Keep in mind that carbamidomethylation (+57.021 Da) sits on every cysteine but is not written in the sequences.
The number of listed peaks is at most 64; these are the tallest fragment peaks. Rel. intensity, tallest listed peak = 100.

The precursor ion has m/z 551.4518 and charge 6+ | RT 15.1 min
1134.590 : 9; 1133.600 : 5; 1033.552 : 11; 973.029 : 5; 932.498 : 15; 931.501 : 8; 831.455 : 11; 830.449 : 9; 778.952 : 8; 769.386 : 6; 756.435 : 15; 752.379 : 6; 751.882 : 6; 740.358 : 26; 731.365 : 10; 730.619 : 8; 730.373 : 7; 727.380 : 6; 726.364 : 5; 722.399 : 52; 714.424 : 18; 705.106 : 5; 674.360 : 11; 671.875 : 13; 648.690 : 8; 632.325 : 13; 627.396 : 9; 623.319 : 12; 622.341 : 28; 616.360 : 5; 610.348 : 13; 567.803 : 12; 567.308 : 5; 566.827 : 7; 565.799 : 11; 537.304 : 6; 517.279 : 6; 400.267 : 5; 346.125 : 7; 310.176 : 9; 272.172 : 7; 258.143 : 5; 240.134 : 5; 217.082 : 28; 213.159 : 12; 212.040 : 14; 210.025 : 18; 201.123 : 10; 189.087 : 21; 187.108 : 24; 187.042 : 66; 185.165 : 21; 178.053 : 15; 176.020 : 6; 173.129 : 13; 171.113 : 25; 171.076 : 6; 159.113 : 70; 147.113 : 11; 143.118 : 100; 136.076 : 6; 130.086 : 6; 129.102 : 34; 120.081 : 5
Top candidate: SVLSTGRNPSNSCDSGEKPVVTFKENIKPR (90%)
Modifications: only the fixed ones
Formula: C139H231N43O48S
Calculated monoisotopic mass: 3302.6677 Da
Precursor error: -0.2 ppm
Share of listed intensity explained: 19%
Cleavages seen: 10 of 29
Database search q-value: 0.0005
Source protein: Nonsense-mediated mRNA decay factor SMG7 (Smg7, Q5RJH6)
Protein's organism: Mus musculus
Peaks accounted for: immonium F (120.081) | a2 (159.113) | b2 (187.108) | y2 (272.172) | y3 (400.267) | y9++ (566.827) | y16+++ (610.348) | y10++ (616.360) | y5 (627.396) | y17+++ (648.690) | y12++ (714.424) | y6 (756.435)

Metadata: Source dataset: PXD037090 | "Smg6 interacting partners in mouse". The sample was sourced from Mus musculus. Conditions of this sample: material: testis lysate; treatment: immunoprecipitation with anti-SMG7. Digestion enzyme: trypsin. Setup: LTQ Orbitrap Elite, HCD.